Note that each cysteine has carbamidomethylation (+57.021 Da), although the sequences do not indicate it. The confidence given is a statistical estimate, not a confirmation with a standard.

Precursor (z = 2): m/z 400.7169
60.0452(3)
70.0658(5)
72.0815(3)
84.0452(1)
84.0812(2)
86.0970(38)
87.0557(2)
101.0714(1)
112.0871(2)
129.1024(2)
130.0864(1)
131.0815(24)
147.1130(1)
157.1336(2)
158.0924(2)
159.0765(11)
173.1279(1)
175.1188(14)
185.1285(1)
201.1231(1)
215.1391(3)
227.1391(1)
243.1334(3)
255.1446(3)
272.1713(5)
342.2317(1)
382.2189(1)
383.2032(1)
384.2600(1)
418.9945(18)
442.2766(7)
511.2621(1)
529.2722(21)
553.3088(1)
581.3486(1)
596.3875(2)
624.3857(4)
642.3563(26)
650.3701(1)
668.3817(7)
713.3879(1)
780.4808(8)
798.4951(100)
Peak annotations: 175.1188 (y1 +R), 272.1713 (y2 +P), 642.3563 (y5 +LEQ), 713.3879 (y6 +A), 159.0765 (b2 +SA), 158.0924 (y1-NH3), 255.1446 (y2-NH3), 382.2189 (y3-H2O), 383.2032 (y3-NH3), 511.2621 (y4-H2O), 60.0452 (a1), 131.0815 (a2), 157.1336 (int(AL-CO)), 185.1285 (int(AL)), 215.1391 (int(LE-CO)), 243.1334 (int(LE)), 70.0658 (P immonium), 84.0452 (E-H2O immonium), 86.0970 (L/I immonium), 101.0714 (Q immonium), 112.0871 (R-NH3 immonium)
Best hit: SALEQPR
Estimated confidence: secure, 98%
Chemical formula: C33H57N11O12; Error: +0.5 ppm; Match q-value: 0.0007; Species: Pseudomonas aeruginosa; Measured neutral mass: 799.419 Da; Residues whose order the peaks leave open: L3-Q5

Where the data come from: The sample originates from Pseudomonas aeruginosa BWHPSA046. Experimental condition: strain: PAO1; material: total cell lysate; extract: streptavidin enrichment of desthiobiotin-clicked proteins. Digestion of the proteins employed trypsin. Mass spectrometer: Q Exactive Plus. The peak lists were processed by MaxQuant, which moves fragments of known charge to their 1+ m/z.